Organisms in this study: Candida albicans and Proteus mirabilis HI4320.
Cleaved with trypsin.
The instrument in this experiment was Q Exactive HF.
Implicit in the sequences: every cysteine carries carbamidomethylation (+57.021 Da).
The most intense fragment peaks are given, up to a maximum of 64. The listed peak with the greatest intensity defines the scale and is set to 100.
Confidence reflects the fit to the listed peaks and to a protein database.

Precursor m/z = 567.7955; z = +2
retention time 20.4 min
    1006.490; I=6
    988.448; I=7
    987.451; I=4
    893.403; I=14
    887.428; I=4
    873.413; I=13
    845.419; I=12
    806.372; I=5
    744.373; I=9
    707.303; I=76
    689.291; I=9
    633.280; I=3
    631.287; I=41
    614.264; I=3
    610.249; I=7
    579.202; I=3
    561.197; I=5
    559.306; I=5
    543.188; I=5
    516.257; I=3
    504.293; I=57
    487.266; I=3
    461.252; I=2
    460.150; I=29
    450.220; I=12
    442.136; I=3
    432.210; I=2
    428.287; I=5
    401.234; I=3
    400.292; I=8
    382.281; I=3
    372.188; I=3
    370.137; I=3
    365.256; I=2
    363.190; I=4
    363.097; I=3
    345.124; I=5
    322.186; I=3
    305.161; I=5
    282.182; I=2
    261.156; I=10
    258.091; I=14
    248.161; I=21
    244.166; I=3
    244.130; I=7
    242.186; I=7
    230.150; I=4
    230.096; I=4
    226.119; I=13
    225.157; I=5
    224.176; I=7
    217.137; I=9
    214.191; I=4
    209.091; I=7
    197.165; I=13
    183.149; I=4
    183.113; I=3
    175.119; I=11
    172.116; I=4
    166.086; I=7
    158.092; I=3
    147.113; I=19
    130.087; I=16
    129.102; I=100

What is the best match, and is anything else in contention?
1. KLSVPCSDTK (0.99)

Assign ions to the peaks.
y1-H2O = 129.102, y1-NH3 = 130.087, y1 = 147.113, a2 = 214.191, b2-H2O = 224.176, b2-NH3 = 225.157, y2-H2O = 230.150, b2 = 242.186, y2 = 248.161, internal PCS = 345.124, internal CSD = 363.097, y3 = 363.190, a4 = 400.292, b4 = 428.287, y4-H2O = 432.210, y4 = 450.220, internal PCSD = 460.150, internal PCSDT = 561.197, y5 = 610.249, y6-H2O = 689.291, y6 = 707.303, y7 = 806.372, b8 = 887.428, y8 = 893.403, y9 = 1006.490

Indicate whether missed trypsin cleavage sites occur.
Missed sites: 1, after K1.

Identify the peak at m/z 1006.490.
m/z 1006.490 is due to y9, that is, the last 9 residues (LSVPCSDTK), charge 1+.

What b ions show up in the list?
b2, b4 and b8.

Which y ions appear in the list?
y1, y2, y3, y4, y5, y6, y7, y8 and y9.